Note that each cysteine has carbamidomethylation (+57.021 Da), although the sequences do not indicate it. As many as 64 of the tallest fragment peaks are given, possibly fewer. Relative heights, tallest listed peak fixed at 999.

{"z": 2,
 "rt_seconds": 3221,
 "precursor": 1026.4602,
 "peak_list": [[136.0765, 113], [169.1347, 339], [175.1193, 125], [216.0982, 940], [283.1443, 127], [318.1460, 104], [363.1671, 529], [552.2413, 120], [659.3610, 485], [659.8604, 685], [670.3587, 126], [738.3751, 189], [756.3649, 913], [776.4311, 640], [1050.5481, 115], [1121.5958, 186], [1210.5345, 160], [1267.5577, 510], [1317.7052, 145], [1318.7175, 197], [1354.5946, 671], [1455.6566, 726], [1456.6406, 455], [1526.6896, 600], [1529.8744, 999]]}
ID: TNFYATSGGQPGDTGFFER
Posterior probability: 0.99
Alternative assignments: none in contention
Theoretical neutral mass: 2050.9021 Da
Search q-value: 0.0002
Protein match: Alanine--tRNA ligase (BruAb1_1059, Q57D77)
Protein positions: 36-54
Protein's organism: Brucella abortus
Measured neutral mass: 2050.906 Da
Order taken from the database: T1-N2, G9-D13, T14-E18
Fragment ions: 136.0765 (immonium Y), 175.1193 (y1), 216.0982 (b2), 363.1671 (b3), 756.3649 (y6), 1210.5345 (y11), 1267.5577 (y12), 1354.5946 (y13), 1455.6566 (y14), 1526.6896 (y15)

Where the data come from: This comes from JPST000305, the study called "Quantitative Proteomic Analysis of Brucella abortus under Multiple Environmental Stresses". Origin (species): Brucella abortus. Brucella abortus was exposed for 3 h to seven single stresses (serum, nutrient starvation, acid/heat/salt/osmotic, peroxide/nitric oxide, oxygen deficiency, iron limitation, polymyxin B) and a combined multi-stress, then compared with a control grown in tryptic soy broth. Label-free proteomics quantified the proteome changes, with two biological and two technical replicates per condition. Recorded for this sample: strain: 104-M; material: cells. Protein cleavage by trypsin. Instrument: Q Exactive.